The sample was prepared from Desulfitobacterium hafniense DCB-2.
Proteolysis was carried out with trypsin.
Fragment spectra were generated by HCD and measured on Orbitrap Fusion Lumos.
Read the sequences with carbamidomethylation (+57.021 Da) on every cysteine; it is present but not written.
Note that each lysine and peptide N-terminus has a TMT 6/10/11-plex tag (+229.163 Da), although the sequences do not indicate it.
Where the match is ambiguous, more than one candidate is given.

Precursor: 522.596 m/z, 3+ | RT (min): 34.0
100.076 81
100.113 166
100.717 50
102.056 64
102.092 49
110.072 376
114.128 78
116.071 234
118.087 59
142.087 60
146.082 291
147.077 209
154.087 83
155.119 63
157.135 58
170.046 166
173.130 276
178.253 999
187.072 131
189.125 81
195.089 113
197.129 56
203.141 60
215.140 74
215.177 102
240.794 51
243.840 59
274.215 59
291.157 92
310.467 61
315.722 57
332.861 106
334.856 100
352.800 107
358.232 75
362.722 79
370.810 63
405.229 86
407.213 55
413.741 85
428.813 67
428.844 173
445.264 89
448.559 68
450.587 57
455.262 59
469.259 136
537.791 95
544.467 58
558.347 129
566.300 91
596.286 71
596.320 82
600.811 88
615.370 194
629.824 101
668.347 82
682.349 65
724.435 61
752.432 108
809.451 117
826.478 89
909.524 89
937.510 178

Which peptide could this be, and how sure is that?
QSLGHGQHGSGSGQ
Reliability: almost certain
Other candidates: -

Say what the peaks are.
110.072 (imm(H)), 147.077 (y1), 615.370 (b4), 937.510 (b7), 469.259 (b7++), 187.072 (y2-NH3), 558.347 (b3), 809.451 (b6), 752.432 (b5), 537.791 (b8++), 566.300 (b9++), 445.264 (b2), 600.811 (b10-H2O++), 405.229 (b6++), 358.232 (b1), 724.435 (a5)

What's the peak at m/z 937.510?
m/z 937.510 is labelled b7, which refers to the first 7 residues (QSLGHGQ), charge 1+.

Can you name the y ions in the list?
y1.

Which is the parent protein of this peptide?
Hornerin (HRNR, Q86YZ3, Homo sapiens), residues 992 to 1005.

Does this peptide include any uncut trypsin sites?
None present.